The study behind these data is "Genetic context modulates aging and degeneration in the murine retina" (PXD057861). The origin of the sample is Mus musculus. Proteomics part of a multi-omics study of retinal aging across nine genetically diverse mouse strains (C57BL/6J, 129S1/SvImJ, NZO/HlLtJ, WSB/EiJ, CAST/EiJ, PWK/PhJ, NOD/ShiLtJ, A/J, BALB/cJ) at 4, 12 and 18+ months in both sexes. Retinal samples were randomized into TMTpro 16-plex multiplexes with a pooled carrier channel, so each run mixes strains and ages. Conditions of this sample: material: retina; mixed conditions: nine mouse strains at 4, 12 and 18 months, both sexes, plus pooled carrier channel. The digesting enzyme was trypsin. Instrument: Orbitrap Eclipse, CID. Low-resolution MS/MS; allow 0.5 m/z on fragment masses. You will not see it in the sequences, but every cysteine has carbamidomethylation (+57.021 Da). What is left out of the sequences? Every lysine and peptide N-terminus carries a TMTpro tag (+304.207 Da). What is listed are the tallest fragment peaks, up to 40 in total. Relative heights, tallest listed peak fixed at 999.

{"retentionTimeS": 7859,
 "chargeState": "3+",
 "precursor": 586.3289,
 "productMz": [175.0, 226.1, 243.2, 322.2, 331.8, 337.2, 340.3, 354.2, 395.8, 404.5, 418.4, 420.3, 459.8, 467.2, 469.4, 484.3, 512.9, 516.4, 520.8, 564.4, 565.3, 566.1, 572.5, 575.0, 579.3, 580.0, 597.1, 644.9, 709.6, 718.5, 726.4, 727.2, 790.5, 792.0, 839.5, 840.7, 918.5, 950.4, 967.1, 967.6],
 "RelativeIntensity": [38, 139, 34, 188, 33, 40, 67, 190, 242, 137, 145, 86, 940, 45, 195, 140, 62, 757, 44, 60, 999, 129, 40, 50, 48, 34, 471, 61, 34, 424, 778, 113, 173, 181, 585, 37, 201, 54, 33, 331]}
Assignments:
y2 +FR	322.2
y3 +F	469.4
y5 +EQ	726.4
y6 +L	839.5
y6(2+)	420.3
y7 +Q	967.6
y7(2+)	484.3
y9(2+) +PQ	597.1
b1 +L	418.4
b2 +F	565.3
b4 +PQ	790.5
b4(2+)	395.8
b5 +Q	918.5
b5(2+)	459.8
b6(2+) +L	516.4
b8(2+) +EQ	644.9
b9(2+) +F	718.5
b10(2+) +F	792.0
y4-18	579.3
b9-18(2+)	709.6
y5+i	727.2
y6+i	840.7
Leading candidate: LFPQQLEQFFR
Confidence: very strong
Other possibilities: nothing close
Calculated mass: 1755.9633 Da; Precursor error: +0.9 ppm; Explained intensity: 85%; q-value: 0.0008; From protein: Carbonic anhydrase 14 (Ca14, Q9WVT6); Residues: 201-211; Organism: Mus musculus; Precursor neutral mass: 1755.965 Da